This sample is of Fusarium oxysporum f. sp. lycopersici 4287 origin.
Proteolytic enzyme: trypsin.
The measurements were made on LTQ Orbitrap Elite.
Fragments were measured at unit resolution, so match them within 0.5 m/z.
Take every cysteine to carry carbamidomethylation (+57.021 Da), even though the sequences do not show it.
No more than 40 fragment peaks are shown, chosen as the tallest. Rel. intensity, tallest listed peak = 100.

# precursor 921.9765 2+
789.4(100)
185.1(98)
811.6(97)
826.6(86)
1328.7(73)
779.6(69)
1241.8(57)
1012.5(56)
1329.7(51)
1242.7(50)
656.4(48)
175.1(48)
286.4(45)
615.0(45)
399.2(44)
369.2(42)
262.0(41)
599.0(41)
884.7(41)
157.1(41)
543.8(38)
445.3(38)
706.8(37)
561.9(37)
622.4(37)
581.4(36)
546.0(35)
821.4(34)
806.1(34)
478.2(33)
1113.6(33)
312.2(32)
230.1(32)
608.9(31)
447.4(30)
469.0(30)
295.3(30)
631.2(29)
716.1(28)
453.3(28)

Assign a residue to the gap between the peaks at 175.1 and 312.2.
Observed 137.1, residue mass 137.1, matched to histidine (H).

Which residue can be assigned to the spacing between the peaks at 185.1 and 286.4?
For a gap of 101.3, the match is threonine (T), with residue mass 101.0.

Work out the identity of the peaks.
175.1 is y1 +R, 312.2 is y2 +H, 399.2 is y3 +S, 656.4 is y6 +GTV, 826.6 is y8 +GL, 1012.5 is y9 +W, 1113.6 is y10 +T, 1241.8 is y12 +GA, 1328.7 is y13 +S, 779.6 is y15²⁺ +TQ, 185.1 is b2 +AL, 286.4 is b3 +T, 295.3 is y2-NH3, 369.2 is b4-H2O, 631.2 is a7, 157.1 is a2 or y1-H2O, 1242.7 is y12 M+1, 1329.7 is y13 M+1

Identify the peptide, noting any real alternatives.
{"ALTTQSGATWGLGTVSHR": "99%"}

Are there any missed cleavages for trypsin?
It has none.

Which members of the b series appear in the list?
b2 and b3.

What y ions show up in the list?
y1, y2, y3, y6, y8, y9, y10, y12, y13 and y15.